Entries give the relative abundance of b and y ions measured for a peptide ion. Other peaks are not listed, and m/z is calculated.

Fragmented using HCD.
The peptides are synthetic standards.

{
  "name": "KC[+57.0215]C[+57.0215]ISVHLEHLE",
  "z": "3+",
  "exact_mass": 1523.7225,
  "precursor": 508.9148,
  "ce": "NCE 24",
  "masses": [632.800, 148.060, 698.821, 618.806, 261.145, 443.207, 689.342, 389.198, 640.330, 748.348, 777.389, 499.749, 527.246, 564.270, 398.203, 649.280, 325.143, 963.489, 289.133, 482.248, 1127.534, 876.457],
  "heights": [100, 49, 45, 35, 27, 23, 23, 22, 16, 12, 11, 7, 5, 5, 5, 4, 4, 3, 3, 3, 3, 2],
  "ann": ["b10++", "y1", "y11++", "y10++", "y2", "b7++", "b11++", "y6++", "y5", "b6", "y6", "b8++", "y4", "b9++", "y3", "b5", "b5++", "y8", "b2", "y8++", "b9", "y7"]
}

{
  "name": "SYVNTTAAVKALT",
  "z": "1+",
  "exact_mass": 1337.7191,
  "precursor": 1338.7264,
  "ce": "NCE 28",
  "masses": [1219.668, 1106.584, 907.452, 808.384, 432.282, 737.346, 531.350, 602.387, 673.424, 1035.547, 989.563, 565.262, 774.472, 666.309, 875.520, 251.103, 350.171],
  "heights": [100, 90, 34, 30, 22, 13, 12, 11, 7, 7, 6, 5, 5, 4, 2, 1, 1],
  "ann": ["b12", "b11", "b9", "b8", "y4", "b7", "y5", "y6", "y7", "b10", "y10", "b5", "y8", "b6", "y9", "b2", "b3"]
}

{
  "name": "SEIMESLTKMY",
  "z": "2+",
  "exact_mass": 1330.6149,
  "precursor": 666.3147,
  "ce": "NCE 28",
  "masses": [217.082, 330.166, 1002.463, 871.423, 182.081, 742.380, 313.122, 441.217, 542.264, 1115.547, 1150.548, 891.413, 461.206, 655.348, 590.249, 1019.508, 558.277, 677.281, 790.365, 510.258, 501.735],
  "heights": [100, 70, 55, 46, 44, 38, 31, 27, 26, 24, 23, 18, 14, 11, 10, 7, 7, 7, 7, 5, 4],
  "ann": ["b2", "b3", "y8", "y7", "y1", "y6", "y2", "y3", "y4", "y9", "b10", "b8", "b4", "y5", "b5", "b9", "y9++", "b6", "b7", "b9++", "y8++"]
}

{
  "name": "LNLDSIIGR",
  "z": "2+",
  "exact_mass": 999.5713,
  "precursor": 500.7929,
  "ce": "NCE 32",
  "masses": [228.134, 773.452, 660.367, 545.341, 887.495, 345.224, 232.140, 458.309, 175.119, 341.218, 456.245, 543.277, 656.361, 444.251, 387.229],
  "heights": [100, 94, 91, 91, 32, 27, 21, 18, 7, 6, 2, 1, 1, 1, 1],
  "ann": ["b2", "y7", "y6", "y5", "y8", "y3", "y2", "y4", "y1", "b3", "b4", "b5", "b6", "y8++", "y7++"]
}

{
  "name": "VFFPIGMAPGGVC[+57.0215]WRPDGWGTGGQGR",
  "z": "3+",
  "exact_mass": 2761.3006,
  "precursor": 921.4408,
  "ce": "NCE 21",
  "masses": [1185.055, 950.437, 247.144, 1079.987, 985.956, 394.213, 1051.476, 863.448, 792.411, 1258.589, 1136.529, 604.349, 491.265, 875.412, 661.371, 795.355, 901.911, 622.300, 175.119],
  "heights": [100, 94, 67, 57, 36, 33, 21, 19, 15, 14, 13, 8, 8, 8, 7, 4, 3, 1, 1],
  "ann": ["y23++", "y18++", "b2", "y21++", "y19++", "b3", "y20++", "b8", "b7", "y24++", "y22++", "b5", "b4", "y9", "b6", "y14++", "y17++", "y12++", "y1"]
}

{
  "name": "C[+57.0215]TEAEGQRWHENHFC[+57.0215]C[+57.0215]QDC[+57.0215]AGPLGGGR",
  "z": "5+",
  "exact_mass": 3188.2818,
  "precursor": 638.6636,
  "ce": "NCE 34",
  "masses": [346.183, 556.320, 459.267, 613.342, 278.664, 262.086, 175.119, 684.379, 289.162, 782.634, 818.339, 648.262, 391.128, 307.174, 891.874, 971.889, 1173.447, 701.605, 594.918, 462.165, 1051.904, 545.895, 749.810, 744.292, 232.140, 805.341, 591.208, 628.267],
  "heights": [100, 58, 51, 47, 37, 17, 15, 12, 10, 8, 8, 7, 7, 6, 6, 6, 5, 4, 4, 4, 3, 3, 3, 2, 2, 2, 2, 2],
  "ann": ["y4", "y6", "y5", "y7", "y6++", "b2", "y1", "y8", "y3", "b18+++", "b13++", "b15+++", "b3", "y7++", "b14++", "b15++", "b18++", "b16+++", "b14+++", "b4", "b16++", "b13+++", "b12++", "b17+++", "y2", "y20+++", "b5", "b10++"]
}

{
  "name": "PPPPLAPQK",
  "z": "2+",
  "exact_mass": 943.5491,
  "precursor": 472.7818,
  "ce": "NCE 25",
  "masses": [424.255, 375.729, 750.451, 195.113, 147.113, 573.340, 847.504, 653.398, 372.224, 798.451, 327.203],
  "heights": [100, 81, 46, 18, 13, 13, 12, 9, 8, 8, 5],
  "ann": ["y8++", "y7++", "y7", "b2", "y1", "b6", "y8", "y6", "y3", "b8", "y6++"]
}

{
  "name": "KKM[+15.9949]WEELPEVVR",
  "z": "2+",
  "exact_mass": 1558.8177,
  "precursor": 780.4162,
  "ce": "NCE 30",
  "masses": [1156.600, 716.369, 599.351, 175.119, 970.520, 841.478, 1303.635, 257.197, 712.435, 404.233, 961.481, 373.256, 848.397, 719.354, 1187.577, 652.321, 643.826, 274.187],
  "heights": [100, 88, 87, 76, 66, 56, 42, 35, 32, 24, 22, 18, 13, 13, 10, 9, 9, 9],
  "ann": ["y9", "y11++", "y5", "y1", "y8", "y7", "y10", "b2", "y6", "b3", "b7", "y3", "b6", "b5", "b9", "y10++", "b10++", "y2"]
}

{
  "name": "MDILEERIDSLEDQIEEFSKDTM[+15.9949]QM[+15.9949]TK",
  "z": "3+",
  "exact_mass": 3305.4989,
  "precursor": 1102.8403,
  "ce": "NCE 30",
  "masses": [1103.515, 1115.540, 1000.513, 360.159, 1315.656, 886.365, 1559.726, 248.160, 771.338, 147.113, 1101.491, 247.075, 780.367, 844.396, 1248.560, 473.243, 1014.459, 1377.603, 551.249, 1202.572, 523.254, 689.305, 602.285],
  "heights": [100, 3, 2, 2, 2, 2, 2, 1, 1, 1, 1, 1, 1, 1, 1, 1, 1, 1, 1, 1, 1, 1, 1],
  "ann": ["b18++", "b9", "b8", "b3", "b11", "y7", "b13", "y2", "y6", "y1", "y9", "b2", "b13++", "b14++", "y10", "b4", "y8", "y11", "y9++", "b10", "y4", "y11++", "b5"]
}

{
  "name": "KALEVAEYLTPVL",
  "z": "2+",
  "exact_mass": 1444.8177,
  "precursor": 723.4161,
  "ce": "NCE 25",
  "masses": [328.223, 1118.609, 1017.562, 429.271, 559.808, 608.335, 904.477, 741.414, 657.869, 541.334, 509.284, 231.170, 612.372, 905.498, 705.418, 442.266, 132.102, 1314.730, 452.742, 542.355, 313.223, 834.461],
  "heights": [100, 62, 14, 13, 8, 8, 6, 6, 5, 5, 3, 3, 3, 2, 2, 2, 1, 1, 1, 1, 1, 1],
  "ann": ["y3", "b10", "b9", "y4", "b10++", "b11++", "b8", "b7", "b12++", "b5", "b9++", "y2", "b6", "y8", "y6", "b4", "y1", "b12", "b8++", "y5", "b3", "y7"]
}

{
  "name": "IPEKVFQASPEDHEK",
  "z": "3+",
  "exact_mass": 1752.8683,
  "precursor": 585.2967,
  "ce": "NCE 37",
  "masses": [754.337, 413.214, 841.369, 912.406, 1187.533, 377.672, 528.241, 657.284, 1286.601, 820.899, 276.155, 147.113, 1040.464, 707.852, 421.188, 211.144, 772.373, 340.187, 1414.696, 567.350, 1000.546, 714.419, 468.282],
  "heights": [100, 49, 36, 35, 28, 27, 25, 15, 11, 11, 7, 7, 6, 6, 5, 5, 4, 2, 2, 2, 1, 1, 1],
  "ann": ["y6", "y3", "y7", "y8", "y10", "y6++", "y4", "y5", "y11", "y14++", "y2", "y1", "y9", "y12++", "y7++", "b2", "y13++", "b3", "y12", "b5", "b9", "b6", "b4"]
}

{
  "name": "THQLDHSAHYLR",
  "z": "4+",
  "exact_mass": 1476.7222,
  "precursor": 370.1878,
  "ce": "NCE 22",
  "masses": [451.266, 459.565, 295.156, 373.701, 239.114, 442.230, 288.203, 343.162, 226.137, 367.172, 514.239, 413.879, 499.744, 294.666, 595.283, 175.119, 366.675, 371.193, 746.394, 445.709, 556.286, 480.257, 330.185, 333.498, 410.191, 588.325, 659.362, 890.411, 620.315, 298.145],
  "heights": [100, 76, 69, 66, 62, 61, 61, 52, 46, 33, 31, 27, 25, 24, 22, 17, 16, 14, 12, 10, 9, 9, 9, 8, 7, 7, 7, 6, 3, 2],
  "ann": ["y3", "y11+++", "y7+++", "y6++", "b2", "y7++", "y2", "b9+++", "y3++", "b3", "b9++", "y10+++", "y8++", "y4++", "b5", "y1", "b6++", "y9+++", "y6", "b8++", "y9++", "b4", "y5++", "y8+++", "b7++", "y4", "y5", "b8", "y10++", "b5++"]
}